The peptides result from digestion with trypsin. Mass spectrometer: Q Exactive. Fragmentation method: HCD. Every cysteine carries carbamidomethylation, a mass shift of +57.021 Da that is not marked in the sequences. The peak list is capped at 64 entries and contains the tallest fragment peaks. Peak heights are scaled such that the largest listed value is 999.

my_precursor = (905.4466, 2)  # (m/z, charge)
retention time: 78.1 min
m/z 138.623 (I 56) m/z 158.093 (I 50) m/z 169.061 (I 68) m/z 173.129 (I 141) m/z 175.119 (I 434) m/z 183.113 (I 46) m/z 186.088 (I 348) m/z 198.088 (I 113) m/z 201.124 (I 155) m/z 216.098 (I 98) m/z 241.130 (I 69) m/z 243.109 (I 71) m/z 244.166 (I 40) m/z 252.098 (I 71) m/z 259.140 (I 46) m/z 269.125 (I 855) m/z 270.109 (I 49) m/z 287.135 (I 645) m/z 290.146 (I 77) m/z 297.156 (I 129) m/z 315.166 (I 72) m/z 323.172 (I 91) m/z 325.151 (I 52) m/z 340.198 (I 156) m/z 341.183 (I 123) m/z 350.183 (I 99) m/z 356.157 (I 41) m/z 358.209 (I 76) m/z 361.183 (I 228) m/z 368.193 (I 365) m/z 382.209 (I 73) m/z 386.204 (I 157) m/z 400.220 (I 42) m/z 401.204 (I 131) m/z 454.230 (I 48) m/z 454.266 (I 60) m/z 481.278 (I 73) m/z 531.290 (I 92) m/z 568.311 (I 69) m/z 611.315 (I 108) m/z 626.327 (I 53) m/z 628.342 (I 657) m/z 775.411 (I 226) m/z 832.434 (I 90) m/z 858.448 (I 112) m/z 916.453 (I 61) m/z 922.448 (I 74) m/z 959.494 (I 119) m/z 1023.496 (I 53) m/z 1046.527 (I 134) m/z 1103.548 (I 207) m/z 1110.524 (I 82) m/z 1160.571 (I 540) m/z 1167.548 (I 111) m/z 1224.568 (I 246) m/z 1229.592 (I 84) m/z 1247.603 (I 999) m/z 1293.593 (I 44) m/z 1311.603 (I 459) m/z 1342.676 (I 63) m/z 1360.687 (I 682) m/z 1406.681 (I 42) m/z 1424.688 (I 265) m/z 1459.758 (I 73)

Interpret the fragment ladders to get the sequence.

For precursor m/z 905.4466 and charge 2+: neutral mass 1808.879 Da.

y series from the C-terminal end, starting value H2O + H+ (19.018):
y1 175.119: +156.101 = R
y2 290.146: +115.027 = D
y3 361.183: +71.037 = A
y5 531.290: +170.107 = a mass that would fit A + V, or G + L/I
y6 628.342: +97.052 = P
y7 775.411: +147.069 = F
y8 922.448: +147.037 = M(+15.99)
y9 1023.496: +101.048 = T
y10 1110.524: +87.028 = S
y11 1167.548: +57.024 = G
y12 1224.568: +57.020 = G
y13 1311.603: +87.035 = S
y14 1424.688: +113.085 = L/I
Gap from the last y ion to MH+: 385.20 = an unread stretch

b series read N-terminus first; origin at a proton (1.007):
b2 186.088: +185.081 = a mass that would fit A + N, or G + Q
b3 287.135: +101.047 = T
b4 386.204: +99.069 = V

So far the sequence reads [185.081 Da]TVLSGGSTM[+15.9949]FP[170.107 Da]ADR, with masses in place of the unread parts. Each L may be isoleucine.

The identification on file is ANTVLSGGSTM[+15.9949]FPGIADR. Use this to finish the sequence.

Gap 185.081 -> AN (185.080)
Gap 170.107 -> GI (170.106)
Whole peptide: calculated 1808.873 Da, measured 1808.879.

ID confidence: 0.99
Peak identities:
175.119: y1+
290.146: y2+
361.183: y3+
531.290: y5+
628.342: y6+
775.411: y7+
922.448: y8+
1023.496: y9+
1110.524: y10+
1167.548: y11+
1224.568: y12+
1311.603: y13+
1424.688: y14+
186.088: b2+
287.135: b3+
386.204: b4+
611.315: y6-NH3+
858.448: y8-CH4SO+
959.494: y9-CH4SO+
1046.527: y10-CH4SO+
1103.548: y11-CH4SO+
1160.571: y12-CH4SO+
1247.603: y13-CH4SO+
1293.593: y13-H2O+
1360.687: y14-CH4SO+
1406.681: y14-H2O+
1459.758: y15-CH4SO+
169.061: b2-NH3+
269.125: b3-H2O+
270.109: b3-NH3+
368.193: b4-H2O+
481.278: b5-H2O+
568.311: b6-H2O+
158.093: a2+
259.140: a3+
358.209: a4+
173.129: internal TV-CO
183.113: internal TV-H2O
198.088: internal NT-H2O
201.124: internal TV
216.098: internal NT
297.156: internal NTV-H2O
315.166: internal NTV
454.230: internal PGIAD